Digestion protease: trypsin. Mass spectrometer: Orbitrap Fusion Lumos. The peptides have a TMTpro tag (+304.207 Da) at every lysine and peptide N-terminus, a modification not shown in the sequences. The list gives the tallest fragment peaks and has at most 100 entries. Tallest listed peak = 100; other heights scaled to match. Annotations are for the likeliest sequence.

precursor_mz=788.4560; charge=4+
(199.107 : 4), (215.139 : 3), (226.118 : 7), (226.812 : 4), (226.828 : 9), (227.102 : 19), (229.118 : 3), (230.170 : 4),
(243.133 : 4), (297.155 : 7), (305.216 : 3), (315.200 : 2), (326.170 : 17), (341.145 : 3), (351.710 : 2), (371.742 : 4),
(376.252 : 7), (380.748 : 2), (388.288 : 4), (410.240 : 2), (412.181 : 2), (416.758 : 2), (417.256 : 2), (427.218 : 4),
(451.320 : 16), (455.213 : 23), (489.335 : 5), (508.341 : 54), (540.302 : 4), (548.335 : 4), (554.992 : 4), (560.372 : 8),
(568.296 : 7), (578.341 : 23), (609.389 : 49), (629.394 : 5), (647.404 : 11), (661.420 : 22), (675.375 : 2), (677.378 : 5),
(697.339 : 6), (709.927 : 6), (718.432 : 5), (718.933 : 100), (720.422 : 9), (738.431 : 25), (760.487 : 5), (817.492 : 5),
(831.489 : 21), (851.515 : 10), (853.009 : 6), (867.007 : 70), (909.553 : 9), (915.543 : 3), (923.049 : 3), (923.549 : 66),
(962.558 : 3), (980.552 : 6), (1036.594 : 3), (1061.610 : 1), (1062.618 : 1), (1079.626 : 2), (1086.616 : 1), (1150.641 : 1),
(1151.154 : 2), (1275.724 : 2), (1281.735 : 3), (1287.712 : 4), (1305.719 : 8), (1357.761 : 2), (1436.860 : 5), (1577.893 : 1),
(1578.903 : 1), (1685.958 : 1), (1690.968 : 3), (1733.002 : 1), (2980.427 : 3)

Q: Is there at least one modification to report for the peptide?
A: No, none.

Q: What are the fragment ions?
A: 451.320 [y1 +K] | 508.341 [y2 +G] | 609.389 [y3 +T] | 738.431 [y4 +E] | 851.515 [y5 +L] | 980.552 [y6 +E] | 1079.626 [y7 +V] | 1305.719 [y9 +PE] | 376.252 [b1 +A] | 489.335 [b2 +L] | 560.372 [b3 +A] | 647.404 [b4 +S] | 760.487 [b5 +L] | 661.420 [b7^2+ +EK] | 1436.860 [b8 +D] | 718.933 [b8^2+] | 831.489 [b10^2+ +PQ] | 1733.002 [b11 +A] | 867.007 [b11^2+] | 923.549 [b12^2+ +I] | 1036.594 [b14^2+ +PE] | 720.422 [y4-H2O] | 417.256 [y5-H2O^2+] | 1061.610 [y7-H2O] | 1287.712 [y9-H2O] | 629.394 [b4-H2O] | 709.927 [b8-H2O^2+] | 199.107 [internal-PE-CO] | 215.139 [internal-LE-CO] | 226.118 [internal-PQ] | 227.102 [internal-PE] | 229.118 [internal-EV] | 243.133 [internal-LE] | 297.155 [internal-PQA] | 326.170 [internal-PEV] | 341.145 [internal-DPQ] | 410.240 [internal-PQAI] | 412.181 [internal-DPQA] | 455.213 [internal-PEVE] | 548.335 [internal-KD] | 568.296 [internal-PEVEL] | 677.378 [internal-EKD] | 697.339 [internal-PEVELE] | 305.216 [whole tag] | 1062.618 [y7-H2O isotope]

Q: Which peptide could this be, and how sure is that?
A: ALASLEKDPQAIPEVELETGK
Confidence in the match: 0.99

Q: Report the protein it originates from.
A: Carbamoyl-phosphate synthase (carB, Q6MPJ5), residues 397 to 417.